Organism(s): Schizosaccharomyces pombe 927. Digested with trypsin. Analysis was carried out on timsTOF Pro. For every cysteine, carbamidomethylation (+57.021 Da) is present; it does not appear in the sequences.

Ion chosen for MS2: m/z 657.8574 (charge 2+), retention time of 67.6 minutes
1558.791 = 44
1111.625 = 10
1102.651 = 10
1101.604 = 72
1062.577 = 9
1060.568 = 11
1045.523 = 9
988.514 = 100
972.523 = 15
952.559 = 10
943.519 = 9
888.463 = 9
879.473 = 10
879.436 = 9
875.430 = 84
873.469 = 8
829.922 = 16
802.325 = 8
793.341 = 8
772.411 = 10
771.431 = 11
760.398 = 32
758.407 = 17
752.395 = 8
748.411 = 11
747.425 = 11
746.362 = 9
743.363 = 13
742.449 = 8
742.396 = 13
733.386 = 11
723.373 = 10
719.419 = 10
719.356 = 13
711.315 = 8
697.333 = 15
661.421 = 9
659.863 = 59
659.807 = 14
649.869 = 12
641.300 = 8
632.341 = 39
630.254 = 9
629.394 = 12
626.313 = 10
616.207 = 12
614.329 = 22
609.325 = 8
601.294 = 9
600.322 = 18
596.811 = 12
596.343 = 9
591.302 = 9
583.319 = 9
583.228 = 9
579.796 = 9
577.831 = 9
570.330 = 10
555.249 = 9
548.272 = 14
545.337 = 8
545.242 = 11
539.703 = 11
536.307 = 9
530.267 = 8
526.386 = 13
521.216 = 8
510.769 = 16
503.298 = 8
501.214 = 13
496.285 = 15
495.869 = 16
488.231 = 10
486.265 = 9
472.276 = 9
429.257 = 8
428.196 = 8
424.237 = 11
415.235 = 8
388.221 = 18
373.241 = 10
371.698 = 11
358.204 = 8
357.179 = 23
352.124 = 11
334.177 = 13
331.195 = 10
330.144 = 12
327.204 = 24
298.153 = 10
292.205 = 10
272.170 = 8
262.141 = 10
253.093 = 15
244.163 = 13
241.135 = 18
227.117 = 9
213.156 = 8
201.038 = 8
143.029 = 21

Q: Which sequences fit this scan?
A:
1. NVLIDQPFGSPK | firm

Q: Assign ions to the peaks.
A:
y(2) 244.163
y(3) 331.195
y(4) 388.221
y(6) 632.341
y(7) 760.398
y(8) 875.430
y(9) 988.514
y(10) 1101.604
b(3) 327.204
y(6)-H2O 614.329
y(7)-H2O 742.396
y(7)-NH3 743.363
y(7)-H2O(2+) 371.698
internal IDQ 357.179

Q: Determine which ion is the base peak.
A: Identity of m/z 988.514: y(9) - the last 9 residues (IDQPFGSPK), charge 1+.